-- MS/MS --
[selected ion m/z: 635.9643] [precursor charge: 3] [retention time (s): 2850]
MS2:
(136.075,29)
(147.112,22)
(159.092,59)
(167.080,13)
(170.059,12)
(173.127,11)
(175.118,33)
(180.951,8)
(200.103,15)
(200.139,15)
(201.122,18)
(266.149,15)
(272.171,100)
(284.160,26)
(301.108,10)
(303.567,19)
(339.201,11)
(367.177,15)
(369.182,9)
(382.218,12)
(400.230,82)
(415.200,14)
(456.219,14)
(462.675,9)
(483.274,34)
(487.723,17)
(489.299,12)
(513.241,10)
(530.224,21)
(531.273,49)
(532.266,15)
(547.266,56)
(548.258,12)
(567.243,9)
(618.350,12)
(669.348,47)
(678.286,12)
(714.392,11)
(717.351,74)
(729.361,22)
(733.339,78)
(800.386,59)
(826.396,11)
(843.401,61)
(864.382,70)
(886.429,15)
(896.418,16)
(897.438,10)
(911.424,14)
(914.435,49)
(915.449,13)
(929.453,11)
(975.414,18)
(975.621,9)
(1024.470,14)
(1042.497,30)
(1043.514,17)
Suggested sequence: KAPSVMN(+0.98)GGAQMWM(+15.99)QPR
Estimated confidence: 0.70
Other contenders: KAPSVMN(+0.98)GGAQM(+15.99)WMQPR, 0.15
Protein match: Na(+)/H(+) exchange regulatory cofactor NHE-RF3 (PDZK1, Q3T0X8)
Position in protein: 117-133
Organism: Bos taurus
Measured neutral mass: 1904.871 Da
Assignments under the best match: 159.092 -> Imm-W, 175.118 -> y1, 200.103 -> internal AQ, 200.139 -> b2, 266.149 -> internal PSV-H2O, 272.171 -> y2, 284.160 -> internal PSV, 367.177 -> y5++, 382.218 -> y3-H2O, 400.230 -> y3, 415.200 -> internal PSVM, 513.241 -> b11-NH3++, 530.224 -> internal PSVMN(+0.98), 547.266 -> y4, 669.348 -> y5-CH4SO, 729.361 -> b7, 733.339 -> y5, 800.386 -> y6-CH4SO, 843.401 -> b9, 864.382 -> y6, 914.435 -> b10, 975.414 -> y7-NH3, 1042.497 -> b11

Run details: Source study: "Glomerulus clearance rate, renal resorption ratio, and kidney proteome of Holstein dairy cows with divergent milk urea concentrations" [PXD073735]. The sample was sourced from Bos taurus. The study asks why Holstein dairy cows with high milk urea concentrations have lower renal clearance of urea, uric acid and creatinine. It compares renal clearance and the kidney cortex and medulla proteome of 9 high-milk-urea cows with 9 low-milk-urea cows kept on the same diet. Sample conditions: strain: German Holstein; material: kidney cortex and medulla; medium: total mixed ration, 15% crude protein. Digestion protease: trypsin. Instrument used: Q Exactive HF.